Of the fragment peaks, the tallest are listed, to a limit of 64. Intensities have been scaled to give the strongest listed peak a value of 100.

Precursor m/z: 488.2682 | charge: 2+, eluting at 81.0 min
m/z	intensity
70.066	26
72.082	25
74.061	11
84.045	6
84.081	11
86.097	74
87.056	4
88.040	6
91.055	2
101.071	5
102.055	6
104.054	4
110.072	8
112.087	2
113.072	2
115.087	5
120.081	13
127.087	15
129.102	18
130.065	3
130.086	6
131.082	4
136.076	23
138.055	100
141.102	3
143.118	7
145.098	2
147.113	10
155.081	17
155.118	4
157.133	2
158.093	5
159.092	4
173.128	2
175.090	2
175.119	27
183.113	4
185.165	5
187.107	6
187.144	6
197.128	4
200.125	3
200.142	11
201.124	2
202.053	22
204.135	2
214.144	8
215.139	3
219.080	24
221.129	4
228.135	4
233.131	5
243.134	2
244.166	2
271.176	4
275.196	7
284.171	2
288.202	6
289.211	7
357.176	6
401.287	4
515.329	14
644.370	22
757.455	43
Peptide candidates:
1) AM[Oxidation]LENILR [very high]
Modifications: oxidation on M2; Molecular formula: C41H74N12O13S; Calculated monoisotopic mass: 974.5219 Da; Share of listed intensity explained: 38%; Backbone bonds with an ion: 6 of 7; Residues the ladder does not order: A1-M2
Fragment assignments: 175.119 = y1 | 288.202 = y2 | 401.287 = y3 | 515.329 = y4 | 644.370 = y5 | 757.455 = y6 | 219.080 = b2 | 158.093 = y1-NH3 | 271.176 = y2-NH3 | 155.081 = b2-CH4SO | 357.176 = int. LEN | 84.045 = imm E-H2O | 86.097 = imm L/I | 87.056 = imm N | 102.055 = imm E | 104.054 = imm M | 112.087 = imm R-NH3

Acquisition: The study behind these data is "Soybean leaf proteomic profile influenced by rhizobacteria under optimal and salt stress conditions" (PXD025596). organism=Glycine max. Leaf protein extracted with a plant total protein kit after methanol/acetone washes, tryptic digestion, shotgun LC-MS/MS on Orbitrap, Mascot search against soybean RefSeq. The protease used was trypsin. Analysis was carried out on Q Exactive HF.